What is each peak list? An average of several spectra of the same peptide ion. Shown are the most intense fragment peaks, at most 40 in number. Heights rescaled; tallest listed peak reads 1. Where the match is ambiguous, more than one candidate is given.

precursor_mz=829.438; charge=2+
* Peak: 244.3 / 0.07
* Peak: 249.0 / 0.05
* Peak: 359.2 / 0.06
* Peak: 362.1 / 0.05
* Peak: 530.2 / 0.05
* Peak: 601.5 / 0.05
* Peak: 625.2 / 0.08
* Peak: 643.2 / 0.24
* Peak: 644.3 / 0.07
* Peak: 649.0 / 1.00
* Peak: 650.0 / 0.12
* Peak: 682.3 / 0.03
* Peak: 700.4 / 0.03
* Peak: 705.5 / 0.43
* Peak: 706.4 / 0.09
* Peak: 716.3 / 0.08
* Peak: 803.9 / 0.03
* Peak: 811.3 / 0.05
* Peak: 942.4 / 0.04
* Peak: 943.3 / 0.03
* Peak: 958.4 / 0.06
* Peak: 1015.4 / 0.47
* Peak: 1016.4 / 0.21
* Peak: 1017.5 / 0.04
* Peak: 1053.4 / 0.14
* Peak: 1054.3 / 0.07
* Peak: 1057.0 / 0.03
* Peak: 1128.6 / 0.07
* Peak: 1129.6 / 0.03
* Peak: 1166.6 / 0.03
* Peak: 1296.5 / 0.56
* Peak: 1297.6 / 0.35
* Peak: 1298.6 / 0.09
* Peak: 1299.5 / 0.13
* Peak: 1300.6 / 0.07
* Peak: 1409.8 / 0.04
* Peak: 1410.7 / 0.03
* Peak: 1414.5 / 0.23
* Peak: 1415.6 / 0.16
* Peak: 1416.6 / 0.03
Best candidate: TFLPAIGEIDELDPK (near certain, 99%)
Intensity explained: 86%; From protein: 2-oxoglutarate dehydrogenase E1 component (sucA, P0AFG3); Species: Escherichia coli; Order taken from the database: T1-F2, P4-A5, E8-I9, D10-L12, P14-K15
Ion assignments: 244.3 (y2+), 249.0 (b2+), 359.2 (y3+), 362.1 (b3+), 530.2 (b5+), 625.2 (b6-H2O+), 643.2 (b6+), 644.3 (b6+ 13C), 649.0 (y12++), 682.3 (b7-H2O+), 700.4 (b7+), 705.5 (y13++), 716.3 (y6+), 942.4 (b9+), 943.3 (b9+ 13C), 958.4 (y8+), 1015.4 (y9+), 1016.4 (y9+ 13C), 1128.6 (y10+), 1129.6 (y10+ 13C), 1296.5 (y12+), 1297.6 (y12+ 13C), 1299.5 (b12+), 1300.6 (b12+ 13C), 1409.8 (y13+), 1410.7 (y13+ 13C), 1414.5 (b13+), 1415.6 (b13+ 13C)

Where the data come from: The biological material was derived from Escherichia coli. Which fragmentation method? CID. Fragments were measured at unit resolution, so match them within 0.5 m/z.